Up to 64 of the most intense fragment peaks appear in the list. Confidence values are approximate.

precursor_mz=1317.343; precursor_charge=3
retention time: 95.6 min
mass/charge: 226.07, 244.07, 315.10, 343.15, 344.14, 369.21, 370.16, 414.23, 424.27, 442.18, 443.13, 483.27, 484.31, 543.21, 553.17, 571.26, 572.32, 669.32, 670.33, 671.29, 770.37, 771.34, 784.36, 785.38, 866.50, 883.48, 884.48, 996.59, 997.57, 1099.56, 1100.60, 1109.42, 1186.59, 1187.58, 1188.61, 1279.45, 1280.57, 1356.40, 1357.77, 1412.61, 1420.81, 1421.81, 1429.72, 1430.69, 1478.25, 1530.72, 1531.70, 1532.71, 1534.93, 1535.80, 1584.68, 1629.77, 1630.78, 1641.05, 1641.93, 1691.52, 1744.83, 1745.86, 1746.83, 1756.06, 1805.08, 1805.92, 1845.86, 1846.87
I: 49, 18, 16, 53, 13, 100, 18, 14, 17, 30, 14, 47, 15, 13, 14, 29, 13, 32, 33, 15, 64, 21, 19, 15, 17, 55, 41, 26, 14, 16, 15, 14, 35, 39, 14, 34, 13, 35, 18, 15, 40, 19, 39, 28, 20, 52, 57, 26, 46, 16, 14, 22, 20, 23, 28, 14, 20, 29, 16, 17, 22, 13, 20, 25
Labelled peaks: y(3) = 369.21; y(4) = 483.27; y(5) = 669.32; y(6) = 770.37; y(9) = 1099.56; y(10) = 1186.59; y(12) = 1429.72; y(13) = 1530.72; y(14) = 1629.77; y(15) = 1744.83; y(16) = 1845.86; y(23)^2 = 1279.45; y(25)^2 = 1356.40; y(30)^2 = 1641.05; b(3) = 244.07; b(4) = 343.15; b(6) = 571.26; b(7) = 670.33; b(8) = 784.36; y(12)-17 = 1412.61; y(32)-18^2 = 1745.86; b(3)-18 = 226.07; b(5)-18 = 424.27; a(5) = 414.23; b(9)-17 or y(7)-17 = 866.50; y(7) or b(9) = 883.48; y(8) or b(10) = 996.59; y(3)+i = 370.16; y(4)+i = 484.31; b(6)+i = 572.32; b(7)+i = 671.29; y(6)+i = 771.34; y(12)+i = 1430.69; y(13)+i = 1531.70; y(14)+i = 1630.78; y(16)+i = 1846.87
Top candidate: ATAVVEVNVLDKPGPPAAFDITDVTNESCLLTWNPPR
Confidence: 99%
PTMs: none
Calculated mass: 3948.9932 Da
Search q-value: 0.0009
Protein: Titin (TTN, Q8WZ42)
Residues: 14699-14735
Taxon: Homo sapiens
Precursor neutral mass: 3949.007 Da
Residues the ladder does not order: A1-A3, V5-E6, V9-K12, P13-G14, P15-I21, N26-E27, C29-L31, P35-R37

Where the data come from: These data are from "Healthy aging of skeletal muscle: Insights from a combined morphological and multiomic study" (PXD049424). Origin (species): Homo sapiens. Experimental condition: material: skeletal muscle biopsy; clinical group: healthy (no neuromuscular disorder); extract: whole tissue protein lysate, tryptic digest. Digestion: trypsin. Precursors were fragmented using HCD; instrument: Orbitrap Fusion Lumos. The fragment scans are low resolution (about ±0.5 m/z).